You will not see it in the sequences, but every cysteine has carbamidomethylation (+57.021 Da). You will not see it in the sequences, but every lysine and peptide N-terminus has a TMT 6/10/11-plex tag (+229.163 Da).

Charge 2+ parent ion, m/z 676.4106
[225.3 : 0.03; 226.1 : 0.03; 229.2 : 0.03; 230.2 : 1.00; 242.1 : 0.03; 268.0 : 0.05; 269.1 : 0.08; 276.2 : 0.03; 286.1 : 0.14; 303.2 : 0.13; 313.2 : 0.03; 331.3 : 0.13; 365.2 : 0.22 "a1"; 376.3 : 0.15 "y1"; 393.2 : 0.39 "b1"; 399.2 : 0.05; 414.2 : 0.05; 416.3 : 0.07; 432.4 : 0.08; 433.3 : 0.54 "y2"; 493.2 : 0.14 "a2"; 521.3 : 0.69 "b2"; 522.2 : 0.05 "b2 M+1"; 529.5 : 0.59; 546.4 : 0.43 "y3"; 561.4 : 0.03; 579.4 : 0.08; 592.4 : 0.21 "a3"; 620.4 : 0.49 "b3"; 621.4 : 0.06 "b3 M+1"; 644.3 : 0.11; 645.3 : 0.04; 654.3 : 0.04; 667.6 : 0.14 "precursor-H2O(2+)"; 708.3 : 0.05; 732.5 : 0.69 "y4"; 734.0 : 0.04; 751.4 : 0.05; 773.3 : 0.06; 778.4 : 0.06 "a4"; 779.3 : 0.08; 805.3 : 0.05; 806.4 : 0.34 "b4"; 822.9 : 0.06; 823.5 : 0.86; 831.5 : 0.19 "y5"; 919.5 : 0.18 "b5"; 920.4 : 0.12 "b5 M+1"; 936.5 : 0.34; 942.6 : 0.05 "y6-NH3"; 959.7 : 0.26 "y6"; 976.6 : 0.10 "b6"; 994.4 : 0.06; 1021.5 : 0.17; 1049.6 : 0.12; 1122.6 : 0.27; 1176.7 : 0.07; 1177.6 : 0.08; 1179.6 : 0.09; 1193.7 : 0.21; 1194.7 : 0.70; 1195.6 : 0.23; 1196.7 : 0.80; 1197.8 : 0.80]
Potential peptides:
1) YQVWLGK 0.99
PTMs: only the fixed ones | Theoretical neutral mass: 1350.8066 Da | Share of listed intensity explained: 41% | Backbone bonds with an ion: 6 of 6 | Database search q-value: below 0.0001

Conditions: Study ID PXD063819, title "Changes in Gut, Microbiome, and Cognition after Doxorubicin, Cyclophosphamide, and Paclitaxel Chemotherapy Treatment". Taxon: Mus musculus. The protease used was trypsin. Measurements were performed with Orbitrap Eclipse as the instrument. Low-resolution MS/MS; allow 0.5 m/z on fragment masses.